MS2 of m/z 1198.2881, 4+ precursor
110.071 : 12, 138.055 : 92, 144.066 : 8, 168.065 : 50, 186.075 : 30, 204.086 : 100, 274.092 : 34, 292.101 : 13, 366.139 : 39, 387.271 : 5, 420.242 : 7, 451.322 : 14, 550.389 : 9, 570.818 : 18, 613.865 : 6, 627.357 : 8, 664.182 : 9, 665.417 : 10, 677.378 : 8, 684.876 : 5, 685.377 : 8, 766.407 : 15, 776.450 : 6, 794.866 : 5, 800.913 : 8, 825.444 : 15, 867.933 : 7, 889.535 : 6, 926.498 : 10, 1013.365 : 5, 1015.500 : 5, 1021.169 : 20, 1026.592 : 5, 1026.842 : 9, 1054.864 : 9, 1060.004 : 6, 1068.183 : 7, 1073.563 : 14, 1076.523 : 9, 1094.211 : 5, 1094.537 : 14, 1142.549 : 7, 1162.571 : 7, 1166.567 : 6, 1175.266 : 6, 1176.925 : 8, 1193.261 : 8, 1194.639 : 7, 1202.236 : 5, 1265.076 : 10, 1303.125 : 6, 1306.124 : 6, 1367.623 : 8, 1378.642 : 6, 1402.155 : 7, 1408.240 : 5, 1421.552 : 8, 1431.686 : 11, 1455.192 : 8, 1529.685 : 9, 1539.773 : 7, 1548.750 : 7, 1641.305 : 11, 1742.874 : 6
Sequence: [TMTpro]-DGSIVIHNLDYSDN[Glycan:HexNAc3Hex5NeuAc1]GTFTC[Carbamidomethyl]DVK[TMTpro] via the M+1 peak
Match confidence: strong
Elemental formula: C186[13C]14H316N34[15N]4O93S
Calculated monoisotopic mass: 4788.1238 Da
Share of listed intensity explained: 72%
Cleavages seen: 15 of 21
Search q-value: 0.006
Protein: Myelin protein P0 (MPZ, P25189)
Residues: 109-130
Measured neutral mass: 4789.123 Da (M+1 peak)
Assignments: y1 at 451.322, y2 at 550.389, y3 at 665.417, y4 at 825.444, y5 at 926.498, y6 at 1073.563, b1 at 420.242, b4 at 677.378, b5 at 776.450, b6 at 889.535, b7 at 1026.592, b8++ at 570.818, b9++ at 627.357, b10++ at 684.876, b11++ at 766.407, b20++ at 1265.076, b12-H2O++ at 800.913, HexNAc fragment oxonium at 138.055, HexNAc fragment oxonium at 144.066, HexNAc-2H2O oxonium at 168.065, HexNAc-H2O oxonium at 186.075, HexNAc oxonium at 204.086, NeuAc-H2O oxonium at 274.092, NeuAc oxonium at 292.101, HexHexNAc oxonium at 366.139, Y0+++ at 1026.842, Y1+++ at 1094.537, Y0++ at 1539.773, Y1++ at 1641.305, Y2++ at 1742.874, imm. H at 110.071, b10++ isotope at 685.377

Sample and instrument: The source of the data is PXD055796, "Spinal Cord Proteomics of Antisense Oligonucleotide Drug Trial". The sample under study is from Homo sapiens. Sample details: run type: fraction series; material: spinal cord tissue; extract: high-pH reversed-phase peptide fraction; fraction: 60. Digested with trypsin. Tandem mass spectra were obtained on Orbitrap Astral by means of HCD fragmentation.